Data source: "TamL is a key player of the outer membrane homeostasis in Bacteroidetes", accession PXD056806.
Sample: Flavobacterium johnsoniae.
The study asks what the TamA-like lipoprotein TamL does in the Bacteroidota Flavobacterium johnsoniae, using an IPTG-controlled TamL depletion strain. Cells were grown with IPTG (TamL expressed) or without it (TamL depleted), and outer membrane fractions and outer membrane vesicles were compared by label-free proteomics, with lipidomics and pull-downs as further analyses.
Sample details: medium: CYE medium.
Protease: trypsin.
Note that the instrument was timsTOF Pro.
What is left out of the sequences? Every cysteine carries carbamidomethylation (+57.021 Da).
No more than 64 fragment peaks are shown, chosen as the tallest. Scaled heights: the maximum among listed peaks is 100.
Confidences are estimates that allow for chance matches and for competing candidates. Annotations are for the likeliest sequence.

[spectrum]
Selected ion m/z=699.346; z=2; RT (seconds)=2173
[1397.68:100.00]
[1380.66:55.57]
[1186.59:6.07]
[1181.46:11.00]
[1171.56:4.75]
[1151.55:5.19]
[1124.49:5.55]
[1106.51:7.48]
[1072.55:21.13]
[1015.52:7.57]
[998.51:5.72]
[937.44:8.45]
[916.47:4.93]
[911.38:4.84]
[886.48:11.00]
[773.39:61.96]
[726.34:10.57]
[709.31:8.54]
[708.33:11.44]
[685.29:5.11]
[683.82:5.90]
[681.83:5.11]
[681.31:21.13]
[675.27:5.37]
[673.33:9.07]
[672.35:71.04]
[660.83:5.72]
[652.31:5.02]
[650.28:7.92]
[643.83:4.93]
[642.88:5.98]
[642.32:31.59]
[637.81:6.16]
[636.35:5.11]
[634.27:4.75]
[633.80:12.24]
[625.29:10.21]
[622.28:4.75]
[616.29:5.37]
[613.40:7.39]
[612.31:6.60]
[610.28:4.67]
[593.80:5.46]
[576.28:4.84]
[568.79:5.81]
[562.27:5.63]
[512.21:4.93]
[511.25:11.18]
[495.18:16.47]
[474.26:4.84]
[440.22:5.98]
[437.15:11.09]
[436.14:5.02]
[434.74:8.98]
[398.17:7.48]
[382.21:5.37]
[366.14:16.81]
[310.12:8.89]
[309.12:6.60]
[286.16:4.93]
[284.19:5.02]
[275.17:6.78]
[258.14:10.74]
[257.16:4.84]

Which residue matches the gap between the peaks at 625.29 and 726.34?
The interval measures 101.05 and matches threonine (T), residue mass 101.05.

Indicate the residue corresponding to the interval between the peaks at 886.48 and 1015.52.
The residue matching the gap of 129.04 is glutamate (E), residue mass 129.04.

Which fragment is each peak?
257.16 [y2-H2O+], 258.14 [y2-NH3+], 275.17 [y2+], 309.12 [b3-NH3+], 366.14 [b4-NH3+], 434.74 [y7-H2O++], 495.18 [b5-NH3+], 511.25 [int. PNGEL], 512.21 [b5+], 593.80 [y10++], 625.29 [b6+], 633.80 [y11-NH3++], 642.32 [y11++], 672.35 [y5+], 708.33 [b7-H2O+], 709.31 [b7-NH3+], 726.34 [b7+], 773.39 [y6+], 886.48 [y7+], 937.44 [b9+], 998.51 [y8-NH3+], 1015.52 [y8+], 1072.55 [y9+], 1106.51 [b10-NH3+], 1186.59 [y10+], 1397.68 [prec+]

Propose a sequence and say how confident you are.
NPNGELTPNWQK
ID confidence: 0.99
Not ruled out: none found

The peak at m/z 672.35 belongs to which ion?
m/z 672.35 is y5+: the last 5 residues (PNWQK), charge 1+.

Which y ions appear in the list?
y2, y5, y6, y7, y8, y9, y10 and y11.

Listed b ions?
b5, b6, b7 and b9.

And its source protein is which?
Aminopeptidase (SAMN05444388_101787, A0A1M6Q3V5), residues 168 to 179 (not unique: other genes encoding it, 1).